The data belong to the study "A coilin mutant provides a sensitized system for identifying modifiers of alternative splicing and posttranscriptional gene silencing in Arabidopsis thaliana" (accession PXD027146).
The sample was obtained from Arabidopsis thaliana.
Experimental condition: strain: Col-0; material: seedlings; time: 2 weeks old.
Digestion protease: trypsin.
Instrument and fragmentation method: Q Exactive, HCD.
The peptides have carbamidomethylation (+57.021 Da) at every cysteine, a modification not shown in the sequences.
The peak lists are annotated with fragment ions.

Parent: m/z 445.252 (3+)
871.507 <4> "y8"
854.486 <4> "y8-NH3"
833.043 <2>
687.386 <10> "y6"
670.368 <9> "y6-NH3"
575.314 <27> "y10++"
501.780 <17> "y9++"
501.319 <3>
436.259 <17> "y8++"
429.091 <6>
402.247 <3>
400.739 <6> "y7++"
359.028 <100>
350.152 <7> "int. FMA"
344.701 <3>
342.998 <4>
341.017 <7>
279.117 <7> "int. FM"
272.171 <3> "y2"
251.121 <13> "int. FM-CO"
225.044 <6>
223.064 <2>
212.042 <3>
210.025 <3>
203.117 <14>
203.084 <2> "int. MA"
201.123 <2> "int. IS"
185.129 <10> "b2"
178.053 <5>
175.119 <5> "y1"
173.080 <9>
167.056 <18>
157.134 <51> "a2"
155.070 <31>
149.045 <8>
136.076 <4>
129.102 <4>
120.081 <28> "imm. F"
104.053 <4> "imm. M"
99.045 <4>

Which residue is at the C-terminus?
Arginine [R].

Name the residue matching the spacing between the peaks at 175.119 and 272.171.
The residue matching the gap of 97.052 is proline (P), residue mass 97.053.

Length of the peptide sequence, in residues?
12 residues long.

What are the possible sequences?
AIFMAISATRPR, 99%

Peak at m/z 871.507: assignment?
m/z 871.507 is due to y8, that is, the last 8 residues (AISATRPR), charge 1+.